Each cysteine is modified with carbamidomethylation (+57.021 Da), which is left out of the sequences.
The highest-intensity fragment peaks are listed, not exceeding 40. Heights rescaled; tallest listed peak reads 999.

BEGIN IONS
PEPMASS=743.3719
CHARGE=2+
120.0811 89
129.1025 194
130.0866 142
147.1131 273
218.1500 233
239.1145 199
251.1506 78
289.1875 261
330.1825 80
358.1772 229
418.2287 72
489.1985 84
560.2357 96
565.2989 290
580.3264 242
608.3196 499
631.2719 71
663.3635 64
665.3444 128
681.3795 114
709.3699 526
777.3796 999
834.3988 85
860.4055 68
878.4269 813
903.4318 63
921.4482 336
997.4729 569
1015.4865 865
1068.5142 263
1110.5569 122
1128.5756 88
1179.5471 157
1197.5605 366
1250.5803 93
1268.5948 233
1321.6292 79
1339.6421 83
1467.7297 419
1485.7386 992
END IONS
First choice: (pyro)-QFVIHTPDFEAAK
Reliability: 99%
Chemical formula: C70H100N16O20; Calculated monoisotopic mass: 1484.7300 Da; Precursor error: -0.5 ppm; Share of listed intensity explained: 92%; Bonds covered: 9 of 12; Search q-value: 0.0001; Measured neutral mass: 1484.729 Da; Order not shown by the fragments: Q1-V3, P7-D8
Peaks accounted for:
147.1131,y(1)
218.1500,y(2)
289.1875,y(3)
418.2287,y(4)
565.2989,y(5)
777.3796,y(7)
878.4269,y(8)
1015.4865,y(9)
1128.5756,y(10)
358.1772,b(3)
608.3196,b(5)
709.3699,b(6)
921.4482,b(8)
1068.5142,b(9)
1197.5605,b(10)
1268.5948,b(11)
1339.6421,b(12)
129.1025,y(1)-H2O
130.0866,y(1)-NH3
997.4729,y(9)-H2O
1110.5569,y(10)-H2O
903.4318,b(8)-H2O
1179.5471,b(10)-H2O
1250.5803,b(11)-H2O
1321.6292,b(12)-H2O
330.1825,a(3)
580.3264,a(5)
1485.7386,parent
239.1145,int(HT)
251.1506,int(IH)
489.1985,int(PDFE)
560.2357,int(PDFEA)
631.2719,int(PDFEAA)
120.0811,F immonium

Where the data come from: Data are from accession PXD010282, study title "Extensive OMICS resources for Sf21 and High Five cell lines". The study covers Spodoptera frugiperda and Trichoplusia ni. The digesting enzyme was trypsin. Peaks come from MaxQuant's processed lists, in which most multiply charged fragments are given as 1+.